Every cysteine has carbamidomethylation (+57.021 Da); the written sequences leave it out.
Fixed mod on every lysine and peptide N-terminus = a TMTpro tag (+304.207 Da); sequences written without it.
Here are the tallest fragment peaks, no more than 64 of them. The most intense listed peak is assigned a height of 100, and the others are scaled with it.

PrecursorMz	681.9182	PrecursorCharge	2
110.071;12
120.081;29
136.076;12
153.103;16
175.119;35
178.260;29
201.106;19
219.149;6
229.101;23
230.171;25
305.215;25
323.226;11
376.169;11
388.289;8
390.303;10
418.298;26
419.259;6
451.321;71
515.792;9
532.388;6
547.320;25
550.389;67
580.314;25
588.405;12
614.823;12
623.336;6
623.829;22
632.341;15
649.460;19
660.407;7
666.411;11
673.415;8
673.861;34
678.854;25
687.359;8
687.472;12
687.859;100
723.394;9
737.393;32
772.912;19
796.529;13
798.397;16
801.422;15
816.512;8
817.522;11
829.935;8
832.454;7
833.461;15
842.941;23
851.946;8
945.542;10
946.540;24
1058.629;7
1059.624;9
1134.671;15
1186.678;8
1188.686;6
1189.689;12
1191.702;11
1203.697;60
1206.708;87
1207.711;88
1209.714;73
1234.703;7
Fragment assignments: 175.12 [y_1]; 305.22 [intact tag]; 390.30 [a_1]; 418.30 [b_1]; 547.32 [y_5]; 588.41 [b_3]; 687.47 [b_4]; 816.51 [b_5]; 832.45 [y_8]; 945.54 [y_9]
Top hit: LLGVEGTTLR
Chance of being right: 90%
Modified residues: only the fixed ones
Calculated monoisotopic mass: 1361.8203 Da
Precursor mass error: +1.1 ppm
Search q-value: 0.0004
Source protein: Unconventional myosin-Ic (Myo1c, Q9WTI7)
Protein's organism: Mus musculus
Precursor neutral mass: 1361.822 Da

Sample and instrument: The sample was taken from Mus musculus. Proteolysis was carried out with trypsin. The instrument in this experiment was Orbitrap Fusion Lumos; ions were fragmented by HCD.